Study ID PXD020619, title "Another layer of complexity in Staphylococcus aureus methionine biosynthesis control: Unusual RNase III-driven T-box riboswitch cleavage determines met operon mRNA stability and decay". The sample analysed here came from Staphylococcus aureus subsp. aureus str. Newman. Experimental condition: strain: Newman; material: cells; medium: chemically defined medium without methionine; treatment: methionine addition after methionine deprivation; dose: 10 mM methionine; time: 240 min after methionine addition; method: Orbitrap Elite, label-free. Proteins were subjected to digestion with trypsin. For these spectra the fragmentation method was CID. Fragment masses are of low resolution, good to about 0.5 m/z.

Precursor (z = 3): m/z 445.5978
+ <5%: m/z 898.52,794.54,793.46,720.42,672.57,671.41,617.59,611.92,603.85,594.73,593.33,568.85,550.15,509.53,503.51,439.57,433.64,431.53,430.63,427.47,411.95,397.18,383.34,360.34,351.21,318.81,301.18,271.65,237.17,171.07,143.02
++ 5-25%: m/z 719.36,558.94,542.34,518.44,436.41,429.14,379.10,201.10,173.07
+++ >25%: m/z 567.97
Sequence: TVVHNIELKPGK - confident, 99%
Precursor mass error: -0.2 ppm; Explained intensity: 76%; Bond coverage: 8 of 11; Observed mass: 1333.772 Da; Specificity: one end was not made by the enzyme; Stretches of unproven order: N5-I6, P10-K12
Assignments:
m/z 301.18: y3
m/z 429.14: y4
m/z 542.34: y5
m/z 271.65: y5++
m/z 671.41: y6
m/z 898.52: y8
m/z 518.44: y9++
m/z 567.97: y10++
m/z 379.10: y10+++
m/z 617.59: y11++
m/z 201.10: b2
m/z 558.94: y10-H2O++
m/z 173.07: a2
m/z 439.57: parent-H2O+++
m/z 672.57: y6 iso1